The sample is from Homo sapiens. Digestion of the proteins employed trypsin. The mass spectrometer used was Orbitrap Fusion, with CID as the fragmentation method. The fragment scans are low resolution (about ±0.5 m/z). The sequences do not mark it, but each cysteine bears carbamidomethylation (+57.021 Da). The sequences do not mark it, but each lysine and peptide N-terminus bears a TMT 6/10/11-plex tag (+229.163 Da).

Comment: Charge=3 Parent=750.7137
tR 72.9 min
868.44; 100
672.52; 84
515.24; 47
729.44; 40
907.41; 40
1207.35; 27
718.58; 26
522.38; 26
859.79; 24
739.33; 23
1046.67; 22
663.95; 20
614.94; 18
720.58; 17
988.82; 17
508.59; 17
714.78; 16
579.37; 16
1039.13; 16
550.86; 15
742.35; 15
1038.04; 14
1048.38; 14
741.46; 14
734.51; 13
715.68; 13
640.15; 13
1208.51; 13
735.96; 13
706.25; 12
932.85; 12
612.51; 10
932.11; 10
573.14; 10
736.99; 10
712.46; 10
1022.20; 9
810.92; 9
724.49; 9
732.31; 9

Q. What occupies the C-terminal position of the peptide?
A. Arginine, symbol R.

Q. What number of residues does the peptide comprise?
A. Number of residues: 16.

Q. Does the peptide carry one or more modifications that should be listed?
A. Negative.

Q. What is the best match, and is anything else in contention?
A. REPFFHGQDNYDQLVR [0.99]

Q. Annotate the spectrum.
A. y14²⁺ or b12²⁺ = 868.44, b9²⁺ = 672.52, y4 or b2 = 515.24, b10²⁺ = 729.44, y7 = 907.41, y10 = 1207.35, b6²⁺ = 522.38, b8²⁺ = 614.94, b14²⁺ = 988.82, y14³⁺ or b12³⁺ = 579.37, b7²⁺ = 550.86, b4-NH3 = 742.35, y10 isotope = 1208.51, y15²⁺ or b13²⁺ = 932.85, b11²⁺ or y13-H2O²⁺ = 810.92

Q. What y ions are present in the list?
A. y7 and y10.

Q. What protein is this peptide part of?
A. Casein kinase II subunit alpha' (CSNK2A2, P19784), residues 230 to 245.

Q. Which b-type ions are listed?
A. b6, b7, b8, b9, b10 and b14.

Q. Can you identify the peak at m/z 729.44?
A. The peak at m/z 729.44 is assigned to b10²⁺, which represents the first 10 residues (REPFFHGQDN), charge 2+.